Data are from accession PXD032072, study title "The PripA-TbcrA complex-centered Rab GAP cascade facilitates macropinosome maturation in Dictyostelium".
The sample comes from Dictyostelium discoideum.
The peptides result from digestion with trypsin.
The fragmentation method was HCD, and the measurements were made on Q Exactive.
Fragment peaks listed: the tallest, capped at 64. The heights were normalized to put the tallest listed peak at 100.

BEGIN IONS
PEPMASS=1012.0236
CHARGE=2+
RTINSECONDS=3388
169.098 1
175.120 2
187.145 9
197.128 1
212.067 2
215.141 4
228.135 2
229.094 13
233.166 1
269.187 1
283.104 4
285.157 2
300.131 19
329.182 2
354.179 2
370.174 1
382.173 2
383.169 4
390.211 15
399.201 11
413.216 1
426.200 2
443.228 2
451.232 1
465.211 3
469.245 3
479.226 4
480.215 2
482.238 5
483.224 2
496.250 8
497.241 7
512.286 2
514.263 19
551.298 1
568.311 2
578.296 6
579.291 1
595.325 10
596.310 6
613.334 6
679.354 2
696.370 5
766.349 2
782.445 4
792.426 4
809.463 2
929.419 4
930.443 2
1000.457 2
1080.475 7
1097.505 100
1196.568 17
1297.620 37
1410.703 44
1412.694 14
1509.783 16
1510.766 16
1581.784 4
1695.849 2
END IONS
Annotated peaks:
* 175.12 = y1 +R
* 390.21 = y3 +SQ
* 766.35 = y6 +FND
* 929.42 = y7 +Y
* 1000.46 = y8 +A
* 1097.51 = y9 +P
* 1196.57 = y10 +V
* 1297.62 = y11 +T
* 1410.70 = y12 +I
* 1509.78 = y13 +V
* 215.14 = b2 +TI
* 329.18 = b3 +N
* 443.23 = b4 +N
* 514.26 = b5 +A
* 613.33 = b6 +V
* 1080.48 = y9-NH3
* 197.13 = b2-H2O
* 426.20 = b4-NH3
* 496.25 = b5-H2O
* 497.24 = b5-NH3
* 595.33 = b6-H2O
* 596.31 = b6-NH3
* 809.46 = b8-H2O
* 187.15 = a2
* 169.10 = PA internal
* 228.14 = IN internal
* 229.09 = NN internal
* 285.16 = NAV internal
* 300.13 = NNA internal
* 399.20 = NNAV internal
* 413.22 = INNA internal
Proposed peptides:
  TINNAVITVPAYFNDSQR 99%
PTMs: none | Elemental formula: C89H139N25O29 | Intensity explained: 79% | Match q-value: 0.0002 | Order not shown by the fragments: T1-I2, F13-D15, S16-Q17